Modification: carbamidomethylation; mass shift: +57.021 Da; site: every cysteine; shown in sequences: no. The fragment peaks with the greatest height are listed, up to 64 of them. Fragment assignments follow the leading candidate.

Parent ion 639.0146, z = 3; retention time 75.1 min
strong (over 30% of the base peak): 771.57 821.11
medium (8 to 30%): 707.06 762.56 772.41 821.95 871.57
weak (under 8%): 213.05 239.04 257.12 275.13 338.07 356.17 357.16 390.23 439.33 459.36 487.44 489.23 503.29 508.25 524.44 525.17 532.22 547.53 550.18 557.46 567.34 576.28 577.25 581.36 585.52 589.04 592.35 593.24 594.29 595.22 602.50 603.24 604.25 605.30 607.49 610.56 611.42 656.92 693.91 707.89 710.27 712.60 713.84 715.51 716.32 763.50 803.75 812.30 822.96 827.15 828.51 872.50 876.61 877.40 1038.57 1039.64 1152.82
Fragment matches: y5 = 602.50, y6 +L = 715.51, y7 +I = 828.51, y9 +PL = 1038.57, y12++ +MEN = 707.06, y13++ +E = 771.57, y15++ +TV = 871.57, b4 = 503.29, y13-H2O++ = 762.56, b3-H2O = 356.17, y14++ or b14++ = 821.11, y6 isotope = 716.32, y9 isotope = 1039.64
Top hit: (ac)-MTVEMENPLILLVDKK
How sure: 85%
Modified residues: acetylation on the N-terminus | Formula: C85H147N19O26S2 | Calculated mass: 1914.0206 Da | Bonds covered: 7 of 15 | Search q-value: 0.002 | Precursor neutral mass: 1914.022 Da | Stretches of unproven order: T2-V3, M5-N7, P8-L9, L12-K16

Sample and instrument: The peptides come from proteins digested with trypsin. Measured on LTQ Orbitrap XL ETD. Fragments were measured at unit resolution, so match them within 0.5 m/z.